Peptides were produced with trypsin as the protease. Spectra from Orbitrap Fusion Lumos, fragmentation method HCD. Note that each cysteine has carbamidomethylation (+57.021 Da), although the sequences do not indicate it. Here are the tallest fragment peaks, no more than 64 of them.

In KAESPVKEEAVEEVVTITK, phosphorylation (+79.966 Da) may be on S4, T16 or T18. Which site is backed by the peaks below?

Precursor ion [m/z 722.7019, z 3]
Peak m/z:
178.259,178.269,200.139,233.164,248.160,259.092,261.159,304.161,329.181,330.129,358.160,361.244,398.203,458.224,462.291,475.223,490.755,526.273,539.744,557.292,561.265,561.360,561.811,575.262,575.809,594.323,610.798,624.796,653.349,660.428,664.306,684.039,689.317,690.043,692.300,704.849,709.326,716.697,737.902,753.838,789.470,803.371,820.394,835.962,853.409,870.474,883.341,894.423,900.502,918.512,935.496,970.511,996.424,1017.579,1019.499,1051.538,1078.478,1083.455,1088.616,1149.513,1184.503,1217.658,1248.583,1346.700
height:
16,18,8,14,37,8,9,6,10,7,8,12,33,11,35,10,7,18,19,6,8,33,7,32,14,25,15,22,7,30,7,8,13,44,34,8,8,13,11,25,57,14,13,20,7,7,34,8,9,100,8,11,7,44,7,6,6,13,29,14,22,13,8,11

So it is S4: KAES[Phospho]PVKEEAVEEVVTITK. With the modification on S4 there is a fit to y7 at 789.470, y8 at 918.512 and y9 at 1017.579; with it on T16 there is not. y7 at 789.470, y8 at 918.512 and y9 at 1017.579 can be matched with the modification on S4, but not with it on T18.

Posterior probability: 99%
Identified fragments: {"248.16": "y2", "361.24": "y3", "462.29": "y4", "561.36": "y5", "660.43": "y6", "789.47": "y7", "918.51": "y8", "1017.58": "y9", "1088.62": "y10", "1217.66": "y11", "1346.70": "y12", "737.90": "y13++", "835.96": "y15++", "1019.50": "y18++", "200.14": "b2", "329.18": "b3", "692.30": "b6", "820.39": "b7", "475.22": "b8++", "1078.48": "b9", "539.74": "b9++", "1149.51": "b10", "575.26": "b10++", "1248.58": "b11", "624.80": "b11++", "689.32": "b12++", "753.84": "b13++", "803.37": "b14++", "900.50": "y8-H2O", "870.47": "y16-H3PO4++", "970.51": "y18-H3PO4++", "398.20": "b4-H3PO4", "594.32": "b6-H3PO4", "490.76": "b9-H3PO4++", "1051.54": "b10-H3PO4", "526.27": "b10-H3PO4++", "575.81": "b11-H3PO4++", "704.85": "b13-H3PO4++", "894.42": "b16-H2O++", "664.31": "a6", "690.04": "parent-H3PO4+++", "716.70": "parent-H2O+++", "259.09": "int(EE)", "330.13": "int(EEA)", "358.16": "int(VEE)", "458.22": "int(KEEA)"}